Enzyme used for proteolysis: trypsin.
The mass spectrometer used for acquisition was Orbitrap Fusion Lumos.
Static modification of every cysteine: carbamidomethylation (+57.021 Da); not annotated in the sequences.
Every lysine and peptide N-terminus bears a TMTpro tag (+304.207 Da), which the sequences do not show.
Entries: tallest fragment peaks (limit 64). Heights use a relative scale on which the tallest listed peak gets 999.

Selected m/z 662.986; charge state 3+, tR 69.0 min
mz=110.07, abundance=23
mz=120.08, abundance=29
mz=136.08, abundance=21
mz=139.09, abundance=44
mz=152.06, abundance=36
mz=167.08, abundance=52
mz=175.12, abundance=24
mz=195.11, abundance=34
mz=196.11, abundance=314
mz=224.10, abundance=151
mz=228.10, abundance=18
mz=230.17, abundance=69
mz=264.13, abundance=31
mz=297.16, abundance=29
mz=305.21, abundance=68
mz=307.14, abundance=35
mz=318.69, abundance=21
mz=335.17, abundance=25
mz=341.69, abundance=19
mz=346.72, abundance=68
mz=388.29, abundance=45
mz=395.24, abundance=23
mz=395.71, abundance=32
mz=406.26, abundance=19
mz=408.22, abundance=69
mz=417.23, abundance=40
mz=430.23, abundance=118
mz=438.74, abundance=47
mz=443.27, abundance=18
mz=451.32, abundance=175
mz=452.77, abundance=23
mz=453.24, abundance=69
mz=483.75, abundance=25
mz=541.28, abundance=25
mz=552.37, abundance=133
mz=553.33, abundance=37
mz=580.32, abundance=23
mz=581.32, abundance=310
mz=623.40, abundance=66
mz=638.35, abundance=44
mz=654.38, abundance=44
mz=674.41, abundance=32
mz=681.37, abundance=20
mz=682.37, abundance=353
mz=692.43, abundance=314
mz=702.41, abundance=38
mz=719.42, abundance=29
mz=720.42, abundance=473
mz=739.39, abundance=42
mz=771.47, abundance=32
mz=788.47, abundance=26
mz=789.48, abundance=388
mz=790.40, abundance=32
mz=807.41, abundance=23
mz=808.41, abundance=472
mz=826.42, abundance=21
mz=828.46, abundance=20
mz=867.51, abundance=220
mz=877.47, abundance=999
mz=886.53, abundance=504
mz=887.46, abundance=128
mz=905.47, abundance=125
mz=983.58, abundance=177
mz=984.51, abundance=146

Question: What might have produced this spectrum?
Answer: EFTGS[Phospho]PPPS[Phospho]ATK [0.99]

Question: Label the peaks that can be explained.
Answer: 451.32 y1; 552.37 y2; 623.40 y3; 790.40 y4; 395.71 y4(2+); 887.46 y5; 984.51 y6; 541.28 y7(2+); 581.32 b2; 682.37 b3; 739.39 b4; 692.43 y4-H3PO4; 346.72 y4-H3PO4(2+); 789.48 y5-H3PO4; 395.24 y5-H3PO4(2+); 886.53 y6-H3PO4; 483.75 y6-H2O(2+); 983.58 y7-H3PO4; 808.41 b5-H3PO4; 905.47 b6-H3PO4; 406.26 a1; 553.33 a2; 654.38 a3; 195.11 internal PP; 120.08 imm. F; 305.21 cleaved tag

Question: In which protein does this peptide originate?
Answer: TBC1 domain family member 5 (Tbc1d5, Q80XQ2), residues 574 to 585.